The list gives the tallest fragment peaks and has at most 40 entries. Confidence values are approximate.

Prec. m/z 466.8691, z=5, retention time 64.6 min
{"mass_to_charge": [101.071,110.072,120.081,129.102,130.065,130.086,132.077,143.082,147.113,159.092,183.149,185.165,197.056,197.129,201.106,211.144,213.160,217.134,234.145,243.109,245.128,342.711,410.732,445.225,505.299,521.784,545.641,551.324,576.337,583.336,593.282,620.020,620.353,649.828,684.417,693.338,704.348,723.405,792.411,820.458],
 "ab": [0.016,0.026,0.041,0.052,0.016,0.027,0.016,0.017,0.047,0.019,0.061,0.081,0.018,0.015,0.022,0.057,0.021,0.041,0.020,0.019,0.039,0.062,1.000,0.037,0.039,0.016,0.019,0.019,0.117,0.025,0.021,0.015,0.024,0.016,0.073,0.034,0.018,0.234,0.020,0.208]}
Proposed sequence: VLNQQLTNHIRDTLPGLRNK, 90%
Mods: none
Elemental formula: C100H172N34O30
Monoisotopic mass: 2329.2979 Da
Precursor mass error: +4.8 ppm
Matched intensity: 21%
Protein: Dynamin-1 (Dnm1, P39053)
Position in protein: 280-299
Neutral mass: 2329.309 Da
Order taken from the database: V1-L2, N3-Q5, T7-L14, P15-N19
Matched peaks:
mz,ion
147.113,y1
684.417,y6
342.711,y6++
545.641,y14+++
583.336,y15+++
213.160,b2
129.102,y1-H2O
130.086,y1-NH3
576.337,y10-H2O++
185.165,a2
101.071,immonium Q
110.072,immonium H

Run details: The sample under study is from Mus musculus. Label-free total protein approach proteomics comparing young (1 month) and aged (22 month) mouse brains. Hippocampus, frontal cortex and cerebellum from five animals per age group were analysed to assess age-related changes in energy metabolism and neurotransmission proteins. Conditions of this sample: strain: C57BL/10J; extract: SDS lysate, MED FASP LysC and trypsin digest. Enzyme used for proteolysis: trypsin. Recorded with HCD fragmentation (instrument: Q Exactive HF).